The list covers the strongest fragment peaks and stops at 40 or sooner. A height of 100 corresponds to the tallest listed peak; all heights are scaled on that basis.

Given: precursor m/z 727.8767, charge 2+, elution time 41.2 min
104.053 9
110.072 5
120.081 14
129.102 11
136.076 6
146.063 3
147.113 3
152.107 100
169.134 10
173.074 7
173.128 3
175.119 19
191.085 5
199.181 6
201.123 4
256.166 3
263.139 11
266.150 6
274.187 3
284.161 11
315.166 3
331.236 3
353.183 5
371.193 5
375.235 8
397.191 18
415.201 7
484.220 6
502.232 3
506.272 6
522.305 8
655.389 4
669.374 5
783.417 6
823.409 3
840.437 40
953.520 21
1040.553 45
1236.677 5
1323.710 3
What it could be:
1. MSK(cr)SLGNFFTVR | 0.99
Elemental formula: C66H103N17O18S
Monoisotopic mass: 1453.7388 Da
Precursor error: +0.1 ppm
Bonds covered: 11 of 11
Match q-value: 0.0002
From protein: Cysteine--tRNA ligase (cysS, Q8XCT9)
Residues: 267-278
Species: Escherichia coli
Neutral mass: 1453.739 Da
Stretches of unproven order: none
Assigned peaks: 1040.553 y9 | 840.437 y7 | 953.520 y8 | 175.119 y1 | 397.191 b3-H2O | 120.081 imm F | 284.161 int SK(cr) | 104.053 imm M | 375.235 y3 | 522.305 y4 | 415.201 b3 | 266.150 int SK(cr)-H2O | 783.417 y6 | 484.220 b4-H2O | 353.183 int SK(cr)S-H2O | 371.193 int SK(cr)S | 191.085 a2 | 669.374 y5 | 1236.677 y10 | 201.123 int SL | 1323.710 y11 | 274.187 y2 | 823.409 y7-NH3 | 502.232 b4 | 256.166 int SK(cr)-CO | 173.128 int SL-CO

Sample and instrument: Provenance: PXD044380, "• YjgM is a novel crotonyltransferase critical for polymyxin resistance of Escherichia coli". The sample comes from Escherichia coli. Experimental condition: material: whole-cell protein; genotype: wild type; extract: crotonyl-lysine peptide enrichment. Peptides were generated by digestion with trypsin. Mass spectrometer Q Exactive, fragmentation HCD.